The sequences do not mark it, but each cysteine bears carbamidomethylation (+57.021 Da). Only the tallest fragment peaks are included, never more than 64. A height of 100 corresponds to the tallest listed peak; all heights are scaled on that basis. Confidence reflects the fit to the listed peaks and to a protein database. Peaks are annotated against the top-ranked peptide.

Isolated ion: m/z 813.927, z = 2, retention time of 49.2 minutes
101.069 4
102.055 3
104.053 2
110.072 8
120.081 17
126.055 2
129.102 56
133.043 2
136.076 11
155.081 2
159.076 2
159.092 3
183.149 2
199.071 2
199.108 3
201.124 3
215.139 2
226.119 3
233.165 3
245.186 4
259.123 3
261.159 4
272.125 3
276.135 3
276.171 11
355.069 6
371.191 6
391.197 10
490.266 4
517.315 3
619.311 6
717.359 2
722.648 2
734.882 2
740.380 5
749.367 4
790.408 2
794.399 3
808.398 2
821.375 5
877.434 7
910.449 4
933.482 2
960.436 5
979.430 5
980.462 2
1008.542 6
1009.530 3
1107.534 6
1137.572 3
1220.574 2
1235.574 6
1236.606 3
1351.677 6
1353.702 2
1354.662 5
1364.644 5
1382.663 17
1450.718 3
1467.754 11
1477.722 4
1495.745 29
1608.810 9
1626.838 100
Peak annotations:
245.186 → y2
1008.542 → y9
1137.572 → y10
1351.677 → y12
740.380 → y13^2+
276.171 → b2
391.197 → b3
490.266 → b4
619.311 → b5
821.375 → b7
979.430 → b9
1107.534 → b10
1382.663 → b12
1495.745 → b13
1364.644 → b12-18
1477.722 → b13-18
1354.662 → a12
1467.754 → a13
1626.838 → precursor
517.315 → internal KQFL
102.055 → Imm-E
120.081 → Imm-F
Peptide call: FKDVESDSAKQFLL
P(correct): 90%
Close rivals: -
Theoretical neutral mass: 1625.8301 Da | Intensity explained: 57% | Cleavages seen: 10 of 13 | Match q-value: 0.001 | Protein match: Protein disulfide-isomerase (P4hb, P09103) | Location: 163-176 | Protein's organism: Mus musculus | Neutral mass: 1625.839 Da

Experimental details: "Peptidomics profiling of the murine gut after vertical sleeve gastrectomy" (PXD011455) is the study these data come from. Sample origin: Mus musculus. Keep in mind that nobody digested this sample with a protease before measuring it. Note that the instrument was Q Exactive.